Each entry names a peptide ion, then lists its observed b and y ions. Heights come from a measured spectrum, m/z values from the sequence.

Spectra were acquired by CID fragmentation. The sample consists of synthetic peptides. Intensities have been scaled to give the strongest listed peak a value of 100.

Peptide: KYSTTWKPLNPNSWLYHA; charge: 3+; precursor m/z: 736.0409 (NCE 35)
1039.510 → 100 [y17++]
957.979 → 62 [y16++]
990.504 → 53 [b16++]
987.468 → 40 [y8]
656.328 → 25 [y11++]
908.973 → 19 [b15++]
494.238 → 15 [y8++]
895.467 → 15 [b7]
914.462 → 15 [y15++]
1311.648 → 15 [y11]
767.372 → 13 [b6]
715.875 → 10 [b12++]
720.375 → 10 [y12++]
776.373 → 9 [y6]
813.415 → 9 [y13++]
1101.511 → 9 [y9]
553.306 → 8 [b9++]
689.341 → 8 [y5]
227.114 → 6 [y2]
390.177 → 6 [y3]
658.854 → 6 [b11++]
890.416 → 6 [y7]
1219.647 → 6 [b10]
292.166 → 5 [b2]
503.261 → 5 [y4]
581.293 → 5 [b5]
610.327 → 5 [b10++]
852.431 → 5 [b14++]
863.939 → 5 [y14++]
992.520 → 4 [b8]
480.245 → 3 [b4]
759.391 → 3 [b13++]
1105.604 → 3 [b9]
1214.595 → 3 [y10]
551.259 → 2 [y9++]
607.801 → 2 [y10++]
1059.034 → 2 [b17++]
379.198 → 1 [b3]
445.711 → 1 [y7++]
448.237 → 1 [b7++]
496.764 → 1 [b8++]

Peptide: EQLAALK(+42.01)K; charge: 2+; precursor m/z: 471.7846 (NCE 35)
501.340 → 100 [y4]
430.302 → 71 [y3]
572.377 → 45 [y5]
685.461 → 30 [y6]
317.218 → 24 [y2]
343.234 → 8 [y6++]
147.113 → 6 [y1]
258.108 → 5 [b2]
371.193 → 4 [b3]
796.456 → 3 [b7]
407.263 → 2 [y7++]
442.230 → 2 [b4]
513.267 → 1 [b5]
626.351 → 1 [b6]

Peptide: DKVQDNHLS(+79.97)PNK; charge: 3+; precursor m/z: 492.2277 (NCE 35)
445.200 → 100 [y7++]
616.277 → 73 [y10++]
586.283 → 55 [b5]
358.208 → 32 [y3]
664.785 → 27 [b11++]
419.196 → 20 [b7++]
607.764 → 20 [b10++]
559.237 → 16 [b9++]
244.129 → 14 [b2]
343.198 → 14 [b3]
388.179 → 14 [y6++]
475.738 → 11 [b8++]
638.291 → 11 [y5]
471.256 → 9 [b4]
525.207 → 9 [y4]
566.743 → 7 [y9++]
502.714 → 5 [y8++]
837.385 → 5 [b7]
889.393 → 2 [y7]

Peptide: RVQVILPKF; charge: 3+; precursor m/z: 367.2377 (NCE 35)
504.318 → 100 [y4]
298.698 → 78 [b5++]
391.234 → 68 [y3]
355.240 → 63 [b6++]
483.304 → 59 [b4]
596.388 → 25 [b5]
384.235 → 20 [b3]
617.402 → 16 [y5]
309.205 → 15 [y5++]
358.739 → 13 [y6++]
166.086 → 10 [y1]
252.663 → 10 [y4++]
242.156 → 5 [b4++]
467.813 → 4 [b8++]
196.121 → 3 [y3++]
294.181 → 3 [y2]
716.471 → 2 [y6]
192.621 → 1 [b3++]
709.472 → 1 [b6]